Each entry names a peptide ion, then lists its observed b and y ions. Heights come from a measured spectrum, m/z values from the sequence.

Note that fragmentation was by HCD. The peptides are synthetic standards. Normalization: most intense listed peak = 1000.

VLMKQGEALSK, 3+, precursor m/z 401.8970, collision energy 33
147.113   730 <y1>
213.160   230 <b2>
234.145   910 <y2>
347.229   220 <y3>
418.266   350 <y4>
430.745   650 <y8^2+>
496.266   390 <y9^2+>
529.289   40 <b10^2+>
547.309   40 <y5>
552.808   150 <y10^2+>
604.330   910 <y6>
732.389   1000 <y7>
860.484   610 <y8>
991.524   110 <y9>

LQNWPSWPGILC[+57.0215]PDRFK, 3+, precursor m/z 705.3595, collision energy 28
147.113   20 <y1>
242.150   320 <b2>
331.685   10 <y5^2+>
356.193   200 <b3>
411.700   10 <y6^2+>
450.282   20 <y3>
468.242   20 <y7^2+>
542.272   70 <b4>
601.821   190 <y10^2+>
662.362   120 <y5>
694.861   70 <y11^2+>
738.377   70 <y12^2+>
786.903   1000 <y13^2+>
822.393   90 <y6>
879.943   180 <y14^2+>
912.436   20 <b7>
935.477   80 <y7>
936.964   320 <y15^2+>
1000.994   20 <y16^2+>
1105.582   30 <y9>
1202.635   240 <y10>
1388.714   10 <y11>
1475.746   10 <y12>
1572.799   40 <y13>

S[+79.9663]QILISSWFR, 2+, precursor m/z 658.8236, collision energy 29
175.119   40 <y1>
296.064   150 <b2>
322.187   30 <y2>
409.148   300 <b3>
508.267   40 <y3>
522.232   70 <b4>
595.299   110 <y4>
682.331   680 <y5>
795.415   620 <y6>
908.499   1000 <y7>
1021.583   220 <y8>

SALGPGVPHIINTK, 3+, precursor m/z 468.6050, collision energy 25
147.113   30 <y1>
159.076   350 <b2>
248.160   30 <y2>
272.160   100 <b3>
329.182   60 <b4>
362.203   40 <y3>
363.219   10 <y6^2+>
411.745   220 <y7^2+>
461.279   40 <y8^2+>
475.287   60 <y4>
489.790   50 <y9^2+>
538.317   740 <y10^2+>
566.827   1000 <y11^2+>
588.372   50 <y5>
623.369   460 <y12^2+>
658.888   20 <y13^2+>
725.430   30 <y6>
822.483   860 <y7>
921.552   10 <y8>
978.573   40 <y9>

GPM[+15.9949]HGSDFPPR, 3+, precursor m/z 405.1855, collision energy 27
155.081   40 <b2>
175.119   230 <y1>
185.116   290 <y3^2+>
220.092   10 <b4^2+>
258.650   60 <y4^2+>
272.172   360 <y2>
292.118   20 <b6^2+>
349.632   140 <b7^2+>
369.224   1000 <y3>
423.166   40 <b8^2+>
439.176   20 <b4>
456.720   30 <y8^2+>
516.293   210 <y4>
520.219   10 <b10^2+>
530.237   60 <y9^2+>
583.229   20 <b6>
631.320   50 <y5>
698.256   250 <b7>
775.373   30 <y7>
845.325   80 <b8>

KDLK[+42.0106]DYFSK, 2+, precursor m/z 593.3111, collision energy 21
147.113   170 <y1>
234.145   290 <y2>
244.129   100 <b2>
357.213   30 <b3>
381.213   30 <y3>
527.319   80 <b4>
529.264   20 <y8^2+>
544.277   600 <y4>
642.346   590 <b5>
659.304   170 <y5>
805.409   110 <b6>
829.409   130 <y6>
942.493   270 <y7>
952.477   240 <b7>
1039.510   240 <b8>
1057.520   1000 <y8>

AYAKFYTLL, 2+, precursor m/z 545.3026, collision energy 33
132.102   1000 <y1>
235.108   440 <b2>
245.186   370 <y2>
306.145   110 <b3>
423.213   30 <b7^2+>
434.240   100 <b4>
581.308   220 <b5>
744.372   260 <b6>
845.419   620 <b7>
855.497   350 <y7>
958.503   150 <b8>

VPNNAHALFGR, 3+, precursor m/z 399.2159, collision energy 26
175.119   10 <y1>
197.128   20 <b2>
232.140   31 <y2>
317.159   31 <b6^2+>
350.698   41 <y6^2+>
352.677   20 <b7^2+>
379.209   122 <y3>
386.217   31 <y7^2+>
443.238   82 <y8^2+>
492.293   112 <y4>
496.251   10 <b5>
500.260   357 <y9^2+>
548.786   1000 <y10^2+>
563.330   184 <y5>
700.389   112 <y6>
771.426   41 <y7>
885.469   51 <y8>
999.512   20 <y9>

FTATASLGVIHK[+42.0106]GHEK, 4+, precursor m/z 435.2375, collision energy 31
147.113   160 <y1>
249.123   130 <b2>
276.155   70 <y2>
320.160   20 <b3>
330.522   20 <y8^3+>
389.204   400 <y6^2+>
413.214   60 <y3>
421.208   60 <b4>
445.746   340 <y7^2+>
470.236   200 <y4>
495.280   90 <y8^2+>
523.791   1000 <y9^2+>
579.277   20 <b6>
580.333   230 <y10^2+>
623.849   160 <y11^2+>
640.341   300 <y5>
659.367   30 <y12^2+>
709.891   60 <y13^2+>
777.400   410 <y6>
890.484   190 <y7>
1046.574   60 <y9>

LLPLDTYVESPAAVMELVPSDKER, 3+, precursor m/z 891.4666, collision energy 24
227.175   273 <b2>
324.228   91 <b3>
731.368   727 <y6>
771.403   273 <y14^2+>
814.919   545 <y15^2+>
830.437   182 <y7>
879.441   818 <y16^2+>
928.975   1000 <y17^2+>
1010.506   454 <y18^2+>
1061.030   364 <y19^2+>
1118.544   727 <y20^2+>
1175.086   91 <y21^2+>
1223.612   727 <y22^2+>

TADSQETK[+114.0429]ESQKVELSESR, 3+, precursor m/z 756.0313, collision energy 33
173.092   760 <b2>
175.119   90 <y1>
262.151   440 <y2>
288.119   460 <b3>
375.151   80 <b4>
391.194   70 <y3>
474.261   90 <y8^2+>
478.226   400 <y4>
488.223   40 <b8^2+>
503.210   50 <b5>
581.807   130 <y10^2+>
591.310   480 <y5>
632.252   80 <b6>
646.328   100 <y11^2+>
720.352   1000 <y6>
724.337   30 <b12^2+>
733.300   30 <b7>
767.397   370 <y12^2+>
817.921   750 <y13^2+>
819.421   850 <y7>
882.442   720 <y14^2+>
938.450   320 <b16^2+>
946.471   190 <y15^2+>
947.516   430 <y8>
989.987   440 <y16^2+>
1047.501   730 <y17^2+>
1075.574   160 <y9>
1083.019   70 <y18^2+>
1162.606   420 <y10>
1291.649   250 <y11>
1533.787   50 <y12>

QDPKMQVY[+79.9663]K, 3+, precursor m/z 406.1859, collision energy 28
147.113   160 <y1>
244.093   70 <b2>
245.109   10 <y3^2+>
374.659   40 <y5^2+>
390.142   1000 <y2>
438.706   250 <y6^2+>
487.232   980 <y7^2+>
489.211   540 <y3>
617.269   110 <y4>
748.310   570 <y5>
876.405   150 <y6>

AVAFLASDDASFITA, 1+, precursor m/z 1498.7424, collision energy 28
242.150   229 <b3>
389.218   663 <b4>
502.302   723 <b5>
573.340   783 <b6>
775.398   325 <b8>
890.425   904 <b9>
961.463   1000 <b10>
1048.495   578 <b11>
1195.563   289 <b12>
1308.647   313 <b13>